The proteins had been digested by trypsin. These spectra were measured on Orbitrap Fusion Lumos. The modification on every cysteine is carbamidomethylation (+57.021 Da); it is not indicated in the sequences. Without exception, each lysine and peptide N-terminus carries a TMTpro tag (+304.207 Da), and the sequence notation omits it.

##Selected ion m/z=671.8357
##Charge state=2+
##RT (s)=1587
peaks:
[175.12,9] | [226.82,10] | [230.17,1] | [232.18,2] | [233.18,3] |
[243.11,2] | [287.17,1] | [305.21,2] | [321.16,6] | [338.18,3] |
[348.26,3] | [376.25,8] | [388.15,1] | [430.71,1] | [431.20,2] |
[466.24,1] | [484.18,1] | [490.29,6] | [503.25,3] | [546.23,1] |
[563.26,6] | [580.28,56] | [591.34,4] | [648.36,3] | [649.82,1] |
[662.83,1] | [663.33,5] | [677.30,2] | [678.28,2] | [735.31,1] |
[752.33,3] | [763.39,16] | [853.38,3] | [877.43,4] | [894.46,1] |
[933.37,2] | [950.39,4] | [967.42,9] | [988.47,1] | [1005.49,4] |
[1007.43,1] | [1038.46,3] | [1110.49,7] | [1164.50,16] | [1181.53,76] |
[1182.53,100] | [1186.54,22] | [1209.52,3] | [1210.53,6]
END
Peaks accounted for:
580.28	y4+
763.39	b5+
175.12	y1+
967.42	y8+
376.25	b1+
563.26	y4-NH3+
490.29	b2+
321.16	y2-NH3+
663.33	parent-NH3++
1005.49	b7+
877.43	b6+
950.39	y8-NH3+
591.34	b3+
752.33	y6+
853.38	y7+
648.36	b4+
338.18	y2+
348.26	a1+
678.28	y5-NH3+
305.21	whole tag
677.30	y5-H2O+
988.47	b7-NH3+
662.83	parent-H2O++
466.24	y3+
735.31	y6-NH3+
388.15	internal NTGD
Peptide candidates:
- ANTGDNQYR (0.99)
Chemical formula: C49[13C]7H88N16[15N]2O20
Calculated monoisotopic mass: 1341.6598 Da
Cleavages seen: 8 of 8
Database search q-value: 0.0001
Stretches of unproven order: none